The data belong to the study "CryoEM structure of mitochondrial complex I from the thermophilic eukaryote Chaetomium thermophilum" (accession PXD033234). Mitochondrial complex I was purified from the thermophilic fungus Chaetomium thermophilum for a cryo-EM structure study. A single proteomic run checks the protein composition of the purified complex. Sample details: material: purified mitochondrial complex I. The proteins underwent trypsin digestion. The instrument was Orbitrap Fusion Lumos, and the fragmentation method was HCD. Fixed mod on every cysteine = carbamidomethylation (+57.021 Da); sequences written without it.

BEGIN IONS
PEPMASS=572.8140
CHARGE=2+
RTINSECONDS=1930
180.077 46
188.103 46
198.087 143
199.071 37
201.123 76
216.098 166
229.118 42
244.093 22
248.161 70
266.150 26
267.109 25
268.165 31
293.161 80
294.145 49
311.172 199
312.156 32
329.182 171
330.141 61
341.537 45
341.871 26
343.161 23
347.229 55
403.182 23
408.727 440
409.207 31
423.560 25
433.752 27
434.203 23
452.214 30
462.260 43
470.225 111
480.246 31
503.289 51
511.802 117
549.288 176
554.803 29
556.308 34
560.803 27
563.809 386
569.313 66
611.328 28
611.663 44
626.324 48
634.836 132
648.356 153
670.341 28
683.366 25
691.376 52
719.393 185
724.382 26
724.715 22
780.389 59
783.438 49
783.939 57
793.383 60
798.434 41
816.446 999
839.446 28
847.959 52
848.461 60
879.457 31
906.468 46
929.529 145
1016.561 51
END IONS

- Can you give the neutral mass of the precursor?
  1143.613 Da, obtained as 2 × (m/z − 1.00728).

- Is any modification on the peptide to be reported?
  No, none.

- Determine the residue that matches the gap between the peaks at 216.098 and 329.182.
  The gap is 113.084, which matches leucine or isoleucine (L/I), residue mass 113.084.

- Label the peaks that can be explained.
  248.161 → y2
347.229 → y3
462.260 → y4
549.288 → y5
648.356 → y6
719.393 → y7
816.446 → y8
408.727 → y8++
929.529 → y9
1016.561 → y10
216.098 → b2
329.182 → b3
683.366 → b7
798.434 → y8-H2O
198.087 → b2-H2O
199.071 → b2-NH3
311.172 → b3-H2O
312.156 → b3-NH3
409.207 → b4-NH3
480.246 → b5-NH3
780.389 → b8-H2O
879.457 → b9-H2O
188.103 → a2
563.809 → parent-H2O++
201.123 → internal-SL
268.165 → internal-PAV
403.182 → internal-SDVT
470.225 → internal-PAVSD

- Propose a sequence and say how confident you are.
    QSLPAVSDVTK - very strong